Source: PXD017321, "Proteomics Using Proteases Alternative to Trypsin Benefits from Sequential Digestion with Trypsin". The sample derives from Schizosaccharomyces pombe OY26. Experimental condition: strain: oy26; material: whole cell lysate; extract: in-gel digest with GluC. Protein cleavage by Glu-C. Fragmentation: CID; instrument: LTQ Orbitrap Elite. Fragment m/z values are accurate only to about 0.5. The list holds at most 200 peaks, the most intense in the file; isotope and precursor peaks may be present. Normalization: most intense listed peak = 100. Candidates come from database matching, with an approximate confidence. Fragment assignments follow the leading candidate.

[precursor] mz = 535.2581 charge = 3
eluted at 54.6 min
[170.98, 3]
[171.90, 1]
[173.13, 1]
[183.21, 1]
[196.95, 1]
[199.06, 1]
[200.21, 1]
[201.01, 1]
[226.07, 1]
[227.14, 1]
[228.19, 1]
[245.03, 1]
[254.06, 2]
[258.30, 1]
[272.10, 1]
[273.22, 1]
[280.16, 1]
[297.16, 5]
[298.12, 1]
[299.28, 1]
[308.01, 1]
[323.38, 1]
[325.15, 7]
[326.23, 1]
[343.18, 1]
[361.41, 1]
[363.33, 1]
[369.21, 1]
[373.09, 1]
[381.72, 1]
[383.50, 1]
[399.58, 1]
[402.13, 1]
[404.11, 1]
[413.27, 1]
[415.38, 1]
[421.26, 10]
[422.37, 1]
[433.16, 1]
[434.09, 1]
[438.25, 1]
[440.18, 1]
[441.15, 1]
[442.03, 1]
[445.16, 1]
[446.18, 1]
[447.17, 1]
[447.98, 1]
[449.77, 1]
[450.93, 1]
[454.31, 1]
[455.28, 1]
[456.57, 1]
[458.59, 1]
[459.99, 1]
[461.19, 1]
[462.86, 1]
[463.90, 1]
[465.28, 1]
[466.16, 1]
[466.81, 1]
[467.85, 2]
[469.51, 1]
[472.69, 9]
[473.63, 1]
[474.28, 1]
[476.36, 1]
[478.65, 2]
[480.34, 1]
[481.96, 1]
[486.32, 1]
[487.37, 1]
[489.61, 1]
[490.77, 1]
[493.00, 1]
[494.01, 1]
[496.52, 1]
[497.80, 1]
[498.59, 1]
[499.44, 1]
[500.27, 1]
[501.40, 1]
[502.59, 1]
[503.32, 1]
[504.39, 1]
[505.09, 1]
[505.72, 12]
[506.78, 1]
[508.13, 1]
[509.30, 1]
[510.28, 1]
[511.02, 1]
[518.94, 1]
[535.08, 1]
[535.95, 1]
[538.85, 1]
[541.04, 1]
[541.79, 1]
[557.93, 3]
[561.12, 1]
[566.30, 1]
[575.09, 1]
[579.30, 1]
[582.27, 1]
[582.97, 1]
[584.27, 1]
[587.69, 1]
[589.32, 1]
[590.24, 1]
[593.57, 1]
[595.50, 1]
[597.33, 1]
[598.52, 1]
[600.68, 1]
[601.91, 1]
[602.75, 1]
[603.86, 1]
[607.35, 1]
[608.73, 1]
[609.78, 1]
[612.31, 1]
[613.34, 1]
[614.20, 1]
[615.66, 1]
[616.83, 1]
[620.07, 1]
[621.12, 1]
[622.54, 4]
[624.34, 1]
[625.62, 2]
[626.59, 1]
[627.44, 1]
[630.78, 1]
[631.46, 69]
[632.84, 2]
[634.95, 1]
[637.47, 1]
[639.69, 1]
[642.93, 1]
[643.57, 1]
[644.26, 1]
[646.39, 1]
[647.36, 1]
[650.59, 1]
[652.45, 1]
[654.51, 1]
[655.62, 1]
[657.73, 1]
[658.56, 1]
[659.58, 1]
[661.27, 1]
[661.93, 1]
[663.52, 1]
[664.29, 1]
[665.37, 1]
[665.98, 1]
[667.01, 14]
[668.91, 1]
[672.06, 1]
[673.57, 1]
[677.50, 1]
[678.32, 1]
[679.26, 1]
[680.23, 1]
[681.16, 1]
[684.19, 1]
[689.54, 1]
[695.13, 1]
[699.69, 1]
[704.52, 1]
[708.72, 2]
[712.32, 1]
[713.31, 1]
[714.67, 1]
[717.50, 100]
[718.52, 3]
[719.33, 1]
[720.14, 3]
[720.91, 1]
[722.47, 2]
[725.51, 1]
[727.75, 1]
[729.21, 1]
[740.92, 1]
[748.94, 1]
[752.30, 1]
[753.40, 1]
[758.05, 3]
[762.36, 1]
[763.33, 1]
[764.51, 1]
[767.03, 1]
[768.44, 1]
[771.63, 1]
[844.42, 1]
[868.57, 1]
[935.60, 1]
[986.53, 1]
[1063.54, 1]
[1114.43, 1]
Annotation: 170.98 = b2; 325.15 = b4-H2O; 421.26 = y11³⁺; 467.85 = y8²⁺; 472.69 = y13-H2O³⁺; 505.72 = y14-H2O³⁺; 631.46 = y11²⁺; 667.01 = y12²⁺; 717.50 = y13²⁺; 758.05 = y14-H2O²⁺
Likeliest peptide: AVTAPTETAHDFSKE
Estimated probability: 0.99
Mods: none | Formula: C69H106N18O26 | Theoretical neutral mass: 1602.7526 Da | Mass error: -0.1 ppm | Backbone bonds with an ion: 4 of 14 | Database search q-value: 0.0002 | Source protein: Meiotically up-regulated protein C8C9.04 (SPAC8C9.04, O14273) | Protein positions: 449-463 | Species: Schizosaccharomyces pombe | Observed mass: 1602.752 Da